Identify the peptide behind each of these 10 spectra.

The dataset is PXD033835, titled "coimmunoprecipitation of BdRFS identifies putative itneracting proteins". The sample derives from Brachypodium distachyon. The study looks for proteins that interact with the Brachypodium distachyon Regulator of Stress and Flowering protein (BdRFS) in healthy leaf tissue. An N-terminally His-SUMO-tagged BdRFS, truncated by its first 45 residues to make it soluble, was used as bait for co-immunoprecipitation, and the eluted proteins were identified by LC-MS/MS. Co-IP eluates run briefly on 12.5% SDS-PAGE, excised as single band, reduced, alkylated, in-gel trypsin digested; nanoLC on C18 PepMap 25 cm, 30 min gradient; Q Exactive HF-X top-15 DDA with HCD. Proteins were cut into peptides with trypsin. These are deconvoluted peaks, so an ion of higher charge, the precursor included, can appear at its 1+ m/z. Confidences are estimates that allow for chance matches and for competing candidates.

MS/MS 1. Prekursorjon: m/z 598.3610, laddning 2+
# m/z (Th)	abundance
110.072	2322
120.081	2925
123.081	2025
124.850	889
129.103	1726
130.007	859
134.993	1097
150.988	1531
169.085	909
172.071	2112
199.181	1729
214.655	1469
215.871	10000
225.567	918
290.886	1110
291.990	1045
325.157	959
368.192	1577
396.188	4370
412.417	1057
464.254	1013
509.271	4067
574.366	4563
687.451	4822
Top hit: [-17.0265]-QLGNILGLTRK 0.90
Modified residues: cyclisation to pyroglutamate on the N-terminus; Monoisotopic mass: 1194.7085 Da; Cleavages seen: 3 of 10; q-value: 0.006; Source protein: Chloroplast inner envelope protein (LOC104583675, A0A2K2D022)
Assignments: y1-H2O (129.103), a4 (368.192), b4 (396.188), b5 (509.271), y5 (574.366), y6 (687.451)

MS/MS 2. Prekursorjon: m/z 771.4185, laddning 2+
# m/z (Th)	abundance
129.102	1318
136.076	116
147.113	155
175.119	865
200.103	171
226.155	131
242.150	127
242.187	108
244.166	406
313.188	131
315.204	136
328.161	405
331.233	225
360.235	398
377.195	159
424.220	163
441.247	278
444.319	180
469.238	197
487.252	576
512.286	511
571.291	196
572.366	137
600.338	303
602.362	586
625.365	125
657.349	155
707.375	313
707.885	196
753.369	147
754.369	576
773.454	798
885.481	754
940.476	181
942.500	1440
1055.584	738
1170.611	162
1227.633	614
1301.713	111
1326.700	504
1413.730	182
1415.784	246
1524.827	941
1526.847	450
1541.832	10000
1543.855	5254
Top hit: KSVGDLGPADLEGKR 0.99
Modified residues: none; Monoisotopic mass: 1540.8209 Da; Cleavages seen: 10 of 14; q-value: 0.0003; Source protein: Phosphoglycerate kinase (LOC100831948, I1HI25)
Assignments: y1 (175.119), b3 (315.204), y3 (360.235), b5-H2O (469.238), b5 (487.252), b6 (600.338), y5 (602.362), y14²⁺ (707.375), y8 (885.481), b10 (940.476), y9 (942.500), y10 (1055.584), y11 (1170.611), y12 (1227.633), y13 (1326.700), y14 (1413.730), prec (1541.832)

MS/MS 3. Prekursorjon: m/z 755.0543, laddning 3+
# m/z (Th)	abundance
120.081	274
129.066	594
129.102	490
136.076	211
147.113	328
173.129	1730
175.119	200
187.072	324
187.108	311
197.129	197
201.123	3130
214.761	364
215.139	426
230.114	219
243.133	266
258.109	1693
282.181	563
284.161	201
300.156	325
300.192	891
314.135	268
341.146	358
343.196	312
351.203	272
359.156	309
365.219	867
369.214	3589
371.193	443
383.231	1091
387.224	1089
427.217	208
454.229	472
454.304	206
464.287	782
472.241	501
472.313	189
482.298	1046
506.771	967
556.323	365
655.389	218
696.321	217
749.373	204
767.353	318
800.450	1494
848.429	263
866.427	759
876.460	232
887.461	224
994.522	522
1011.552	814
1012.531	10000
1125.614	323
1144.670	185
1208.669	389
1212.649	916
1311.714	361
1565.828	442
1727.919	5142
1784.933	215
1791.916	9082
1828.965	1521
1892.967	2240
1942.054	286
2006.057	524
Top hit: AGELTPEELDRLM[+15.9949]HVVANPR 0.90
Modified residues: oxidation on M13; Monoisotopic mass: 2262.1427 Da; Cleavages seen: 9 of 19; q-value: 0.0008; Source protein: 40S ribosomal protein S18 (LOC100828019, I1GM97)
Assignments: b2 (129.066), y1 (175.119), a3 (230.114), b3 (258.109), internal GEL (300.156), a4 (343.196), b4 (371.193), b5-H2O (454.229), b5 (472.241), y5 (556.323), y6 (655.389), prec-NH3³⁺ (749.373), y15-H2O²⁺ (887.461), y17-H2O²⁺ (994.522), y10-CH4SO (1144.670), y10 (1208.669), y13 (1565.828), y15-CH4SO (1727.919), y15 (1791.916), y16-CH4SO (1828.965), y16 (1892.967), y17-CH4SO (1942.054), y17 (2006.057)

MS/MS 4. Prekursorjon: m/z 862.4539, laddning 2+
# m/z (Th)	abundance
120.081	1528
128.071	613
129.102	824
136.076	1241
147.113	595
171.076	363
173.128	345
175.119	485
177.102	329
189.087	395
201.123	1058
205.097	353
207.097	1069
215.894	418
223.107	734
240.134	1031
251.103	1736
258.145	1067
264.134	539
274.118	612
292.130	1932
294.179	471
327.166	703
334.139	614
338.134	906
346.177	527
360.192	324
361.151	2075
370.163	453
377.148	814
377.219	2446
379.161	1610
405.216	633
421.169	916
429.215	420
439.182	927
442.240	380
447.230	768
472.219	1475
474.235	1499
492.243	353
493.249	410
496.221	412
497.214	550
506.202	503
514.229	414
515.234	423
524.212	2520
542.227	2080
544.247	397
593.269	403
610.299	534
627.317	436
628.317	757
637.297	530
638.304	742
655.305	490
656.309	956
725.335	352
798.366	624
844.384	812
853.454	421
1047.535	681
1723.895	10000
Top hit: RADVPKADSVVEYFK 0.90
Modified residues: none; Monoisotopic mass: 1722.8941 Da; Cleavages seen: 4 of 14; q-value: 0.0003; Source protein: Sucrose-phosphatase (LOC100829936, I1H316)
Assignments: immonium F (120.081), y1-H2O (129.102), immonium Y (136.076), y1 (147.113), y2 (294.179), b4 (442.240), b8 (853.454), prec (1723.895)

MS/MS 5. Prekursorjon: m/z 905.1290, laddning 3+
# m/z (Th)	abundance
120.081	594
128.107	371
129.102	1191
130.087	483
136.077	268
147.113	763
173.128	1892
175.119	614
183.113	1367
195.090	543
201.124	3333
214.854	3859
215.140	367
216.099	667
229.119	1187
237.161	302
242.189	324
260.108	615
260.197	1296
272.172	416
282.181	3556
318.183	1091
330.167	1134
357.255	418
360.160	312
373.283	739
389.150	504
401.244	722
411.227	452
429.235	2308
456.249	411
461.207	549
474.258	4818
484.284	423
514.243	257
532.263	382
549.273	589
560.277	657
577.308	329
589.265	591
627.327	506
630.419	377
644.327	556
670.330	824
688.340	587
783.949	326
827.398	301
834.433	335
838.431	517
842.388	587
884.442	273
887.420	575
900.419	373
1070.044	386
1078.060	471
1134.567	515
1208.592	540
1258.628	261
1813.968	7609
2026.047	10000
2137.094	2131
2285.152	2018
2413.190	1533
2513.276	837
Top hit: VTVEMQPDPEKASRDEAAEKEILK 0.90
Modified residues: none; Monoisotopic mass: 2712.3640 Da; Cleavages seen: 9 of 23; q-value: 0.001; Source protein: Peptidase M16C associated domain-containing protein (LOC100836872, I1IEX5)
Assignments: y1-H2O (129.102), y1-NH3 (130.087), y1 (147.113), a2 (173.128), b2-H2O (183.113), b2 (201.124), internal VE (229.119), y2-H2O (242.189), internal MQ (260.108), y2 (260.197), b3-H2O (282.181), internal TVE (330.167), internal VEM (360.160), y3 (373.283), internal EMQ (389.150), b4-H2O (411.227), b4 (429.235), internal TVEM (461.207), b5 (560.277), y5 (630.419), b6-H2O (670.330), b6 (688.340), b8 (900.419), y20-NH3²⁺ (1134.567), y16 (1813.968), y18 (2026.047), y19-NH3 (2137.094), y20 (2285.152), y22 (2513.276)

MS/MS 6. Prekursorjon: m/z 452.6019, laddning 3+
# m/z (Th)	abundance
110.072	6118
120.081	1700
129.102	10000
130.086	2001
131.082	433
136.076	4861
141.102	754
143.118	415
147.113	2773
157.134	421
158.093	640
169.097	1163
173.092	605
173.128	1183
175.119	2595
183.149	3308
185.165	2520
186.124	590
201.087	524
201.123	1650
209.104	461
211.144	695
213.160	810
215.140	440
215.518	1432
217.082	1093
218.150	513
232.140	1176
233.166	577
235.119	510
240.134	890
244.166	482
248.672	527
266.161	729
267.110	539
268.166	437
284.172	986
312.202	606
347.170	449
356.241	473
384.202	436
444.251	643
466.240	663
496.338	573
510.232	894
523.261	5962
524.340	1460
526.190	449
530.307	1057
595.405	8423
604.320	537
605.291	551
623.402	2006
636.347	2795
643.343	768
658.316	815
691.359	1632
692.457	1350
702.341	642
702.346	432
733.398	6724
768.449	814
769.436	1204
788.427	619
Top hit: RAKPAVPIGGAYR 0.99
Modified residues: none; Monoisotopic mass: 1354.7834 Da; Cleavages seen: 7 of 12; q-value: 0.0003; Source protein: Glucose-1-phosphate adenylyltransferase (LOC100839765, I1GNL6)
Assignments: immonium Y (136.076), y1-NH3 (158.093), y1 (175.119), internal PAV (268.166), b6²⁺ (312.202), b3 (356.241), y4 (466.240), a5 (496.338), y5 (523.261), b5 (524.340), a6 (595.405), b6 (623.402), y6 (636.347), y7 (733.398)

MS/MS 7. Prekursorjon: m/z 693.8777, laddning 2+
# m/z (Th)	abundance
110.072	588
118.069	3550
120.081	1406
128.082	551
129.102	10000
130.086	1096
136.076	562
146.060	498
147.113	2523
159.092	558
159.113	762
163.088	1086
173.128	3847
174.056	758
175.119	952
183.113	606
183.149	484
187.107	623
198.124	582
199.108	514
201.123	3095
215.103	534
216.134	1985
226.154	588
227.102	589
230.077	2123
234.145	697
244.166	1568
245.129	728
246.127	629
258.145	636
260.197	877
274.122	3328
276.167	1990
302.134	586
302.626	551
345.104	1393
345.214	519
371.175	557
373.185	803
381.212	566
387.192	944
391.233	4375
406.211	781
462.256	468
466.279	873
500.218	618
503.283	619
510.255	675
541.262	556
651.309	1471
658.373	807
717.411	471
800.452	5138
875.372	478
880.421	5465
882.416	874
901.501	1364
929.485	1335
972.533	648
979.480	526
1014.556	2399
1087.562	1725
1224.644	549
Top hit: ISVDATPSLAGDIK 0.99
Modified residues: none; Monoisotopic mass: 1385.7402 Da; Cleavages seen: 8 of 13; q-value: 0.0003; Source protein: Aminopeptidase (BRADI_4g28767v3, A0A0Q3ER89)
Assignments: y1-H2O (129.102), y1-NH3 (130.086), y1 (147.113), a2 (173.128), b2-H2O (183.113), b2 (201.123), y2 (260.197), internal SVD (302.134), y5 (503.283), internal PSLAGD (541.262), y8 (800.452), y9 (901.501), y10 (972.533), y11 (1087.562)

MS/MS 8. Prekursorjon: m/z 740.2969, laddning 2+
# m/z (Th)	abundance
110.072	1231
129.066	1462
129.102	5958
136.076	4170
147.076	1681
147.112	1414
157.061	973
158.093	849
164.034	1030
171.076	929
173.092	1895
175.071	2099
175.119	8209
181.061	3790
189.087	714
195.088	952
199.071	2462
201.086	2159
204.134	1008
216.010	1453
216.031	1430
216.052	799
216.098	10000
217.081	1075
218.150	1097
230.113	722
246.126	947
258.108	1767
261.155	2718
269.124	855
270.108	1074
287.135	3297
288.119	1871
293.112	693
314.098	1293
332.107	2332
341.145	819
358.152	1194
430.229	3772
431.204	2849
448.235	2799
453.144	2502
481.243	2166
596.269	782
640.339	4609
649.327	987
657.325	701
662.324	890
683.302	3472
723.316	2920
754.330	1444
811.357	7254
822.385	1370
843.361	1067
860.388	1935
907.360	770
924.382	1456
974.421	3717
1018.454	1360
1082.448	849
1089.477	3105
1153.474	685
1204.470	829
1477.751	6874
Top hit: SSTDDYGASDGYNK 0.99
Modified residues: none; Monoisotopic mass: 1478.5797 Da; Cleavages seen: 10 of 13; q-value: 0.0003; Source protein: Uncharacterized protein (BRADI_5g10040v3, I1IXQ5)
Assignments: y1-H2O (129.102), immonium Y (136.076), a2 (147.076), y1 (147.112), b2-H2O (157.061), b2 (175.071), internal GAS (216.098), b3-H2O (258.108), y2 (261.155), internal TDD-H2O (314.098), internal TDD (332.107), y4 (481.243), y5 (596.269), y6 (683.302), y7 (754.330), y8 (811.357), y9 (974.421), y11 (1204.470)

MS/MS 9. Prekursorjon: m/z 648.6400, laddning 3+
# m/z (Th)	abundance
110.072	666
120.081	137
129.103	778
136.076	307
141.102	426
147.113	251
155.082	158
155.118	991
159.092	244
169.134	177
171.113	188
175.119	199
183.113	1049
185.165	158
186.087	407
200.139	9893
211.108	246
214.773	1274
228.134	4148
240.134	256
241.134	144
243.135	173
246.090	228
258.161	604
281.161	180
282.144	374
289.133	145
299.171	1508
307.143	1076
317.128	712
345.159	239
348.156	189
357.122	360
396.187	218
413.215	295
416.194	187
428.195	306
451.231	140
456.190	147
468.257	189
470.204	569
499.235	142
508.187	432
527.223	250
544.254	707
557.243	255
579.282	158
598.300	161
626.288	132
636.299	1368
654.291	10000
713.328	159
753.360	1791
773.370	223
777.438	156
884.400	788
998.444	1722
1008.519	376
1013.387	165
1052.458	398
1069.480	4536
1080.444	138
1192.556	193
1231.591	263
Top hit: [-17.0265]-QMNVKEPVDFHGGYPSR 0.90
Modified residues: cyclisation to pyroglutamate on the N-terminus; Monoisotopic mass: 1942.8996 Da; Cleavages seen: 7 of 16; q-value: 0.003; Source protein: Tyrosinase copper-binding domain-containing protein (LOC100822036, I1I0Y3)
Assignments: immonium H (110.072), immonium F (120.081), immonium Y (136.076), y1 (175.119), b3 (357.122), a4 (428.195), b4 (456.190), y5 (579.282), y6 (636.299), b6 (713.328), y7 (773.370), y11 (1231.591)

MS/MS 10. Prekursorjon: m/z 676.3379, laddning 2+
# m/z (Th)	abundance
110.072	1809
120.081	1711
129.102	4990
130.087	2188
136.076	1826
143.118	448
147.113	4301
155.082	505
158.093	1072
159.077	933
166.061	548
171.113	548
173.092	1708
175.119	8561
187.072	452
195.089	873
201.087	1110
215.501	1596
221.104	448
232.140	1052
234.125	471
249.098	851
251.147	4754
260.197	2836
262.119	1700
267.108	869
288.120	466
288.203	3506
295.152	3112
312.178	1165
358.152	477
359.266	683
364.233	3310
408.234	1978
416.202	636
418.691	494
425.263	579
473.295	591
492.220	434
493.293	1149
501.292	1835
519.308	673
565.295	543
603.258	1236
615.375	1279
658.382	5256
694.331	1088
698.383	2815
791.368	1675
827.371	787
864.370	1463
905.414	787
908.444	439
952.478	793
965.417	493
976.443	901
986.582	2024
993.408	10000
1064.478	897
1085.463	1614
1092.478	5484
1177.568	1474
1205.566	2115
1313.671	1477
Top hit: AMREDGGFEVIK 0.90
Modified residues: none; Monoisotopic mass: 1350.6602 Da; Cleavages seen: 5 of 11; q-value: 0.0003; Source protein: Glutamine synthetase (LOC100842712, I1J2T4)
Assignments: immonium F (120.081), y1-H2O (129.102), y1-NH3 (130.087), y1 (147.113), y2 (260.197), internal GGF (262.119), y3 (359.266), b5 (603.258), b8 (864.370), a9 (965.417), b9 (993.408), a10 (1064.478), b10 (1092.478), a11 (1177.568), b11 (1205.566)